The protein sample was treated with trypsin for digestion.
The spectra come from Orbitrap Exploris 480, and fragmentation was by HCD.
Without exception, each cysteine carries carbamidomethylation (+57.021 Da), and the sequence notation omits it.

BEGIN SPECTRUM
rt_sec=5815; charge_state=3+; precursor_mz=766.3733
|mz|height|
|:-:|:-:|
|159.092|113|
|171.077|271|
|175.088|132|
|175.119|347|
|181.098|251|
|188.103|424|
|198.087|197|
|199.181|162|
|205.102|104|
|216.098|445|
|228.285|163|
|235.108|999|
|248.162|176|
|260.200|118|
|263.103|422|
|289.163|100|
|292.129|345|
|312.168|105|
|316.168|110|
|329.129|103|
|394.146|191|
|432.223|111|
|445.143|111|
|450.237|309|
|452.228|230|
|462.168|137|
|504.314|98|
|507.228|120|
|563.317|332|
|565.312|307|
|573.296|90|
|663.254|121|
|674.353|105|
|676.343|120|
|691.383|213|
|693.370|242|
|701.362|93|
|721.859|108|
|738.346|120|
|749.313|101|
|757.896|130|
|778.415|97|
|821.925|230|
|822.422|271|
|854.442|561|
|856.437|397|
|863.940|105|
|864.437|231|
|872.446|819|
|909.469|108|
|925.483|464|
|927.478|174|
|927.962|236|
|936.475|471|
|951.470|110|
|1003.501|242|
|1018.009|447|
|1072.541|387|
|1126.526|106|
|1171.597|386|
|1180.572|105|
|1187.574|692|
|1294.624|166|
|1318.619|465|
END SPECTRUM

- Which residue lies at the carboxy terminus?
  Arginine, written R.

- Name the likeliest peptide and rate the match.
  DFYQTSLRDPAFYQLYNR (prob. 0.99)

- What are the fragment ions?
  175.119 [y1+ +R], 289.163 [y2+ +N], 452.228 [y3+ +Y], 565.312 [y4+ +L], 693.370 [y5+ +Q], 856.437 [y6+ +Y], 1003.501 [y7+ +F], 1171.597 [y9+ +PA], 721.859 [y11++ +RD], 778.415 [y12++ +L], 821.925 [y13++ +S], 872.446 [y14++ +T], 936.475 [y15++ +Q], 1018.009 [y16++ +Y], 263.103 [b2+ +DF], 1126.526 [b9+], 1294.624 [b11+ +PA], 676.343 [y5-NH3+], 863.940 [y14-NH3++], 927.478 [y15-H2O++], 927.962 [y15-NH3++], 235.108 [a2+], 292.129 [YQ internal], 316.168 [PAF internal], 822.422 [y13++ 13C]

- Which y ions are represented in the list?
  y1, y2, y3, y4, y5, y6, y7, y9, y11, y12, y13, y14, y15 and y16.